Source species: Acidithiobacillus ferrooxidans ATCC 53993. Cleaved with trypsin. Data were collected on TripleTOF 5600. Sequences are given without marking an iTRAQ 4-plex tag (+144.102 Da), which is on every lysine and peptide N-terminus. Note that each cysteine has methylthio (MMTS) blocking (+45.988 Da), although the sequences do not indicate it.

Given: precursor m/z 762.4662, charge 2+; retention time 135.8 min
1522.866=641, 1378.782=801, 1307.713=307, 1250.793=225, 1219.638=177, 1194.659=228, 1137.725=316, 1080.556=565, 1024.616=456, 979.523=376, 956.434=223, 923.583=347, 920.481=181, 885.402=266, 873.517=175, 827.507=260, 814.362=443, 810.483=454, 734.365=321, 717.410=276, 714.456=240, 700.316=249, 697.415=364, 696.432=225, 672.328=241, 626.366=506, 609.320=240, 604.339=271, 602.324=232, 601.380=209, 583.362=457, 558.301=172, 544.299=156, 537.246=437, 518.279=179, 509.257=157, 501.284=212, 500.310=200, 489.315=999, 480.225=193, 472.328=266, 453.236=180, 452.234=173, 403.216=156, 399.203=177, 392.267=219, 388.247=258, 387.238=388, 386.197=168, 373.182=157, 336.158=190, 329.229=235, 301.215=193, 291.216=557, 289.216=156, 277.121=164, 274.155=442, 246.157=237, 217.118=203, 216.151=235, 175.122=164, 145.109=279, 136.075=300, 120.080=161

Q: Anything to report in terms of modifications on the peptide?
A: Nope.

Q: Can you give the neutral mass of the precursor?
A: A neutral mass of 1522.918 Da follows from (m/z − 1.00728) × 2.

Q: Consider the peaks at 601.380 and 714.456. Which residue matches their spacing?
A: The gap equals 113.076 and corresponds to leucine or isoleucine (L/I), which has a residue mass of 113.084.

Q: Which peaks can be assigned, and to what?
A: 246.157: y2; 626.366: y6; 810.483: y8; 923.583: y9; 1024.616: y10; 1250.793: y12; 274.155: b1; 387.238: b2; 601.380: b4; 714.456: b5; 583.362: b4-H2O; 472.328: a3; 145.109: tag ion

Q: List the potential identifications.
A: ELLTLLAPSPVRA [99%]
Probable co-eluting peptide: DGYGYNAATDEYGDMFEMGVIDPTK (4+), giving 291.216: y1; 392.267: y2; 480.225: b3; 489.315: y3; 537.246: b4; 873.517: y7; 956.434: b8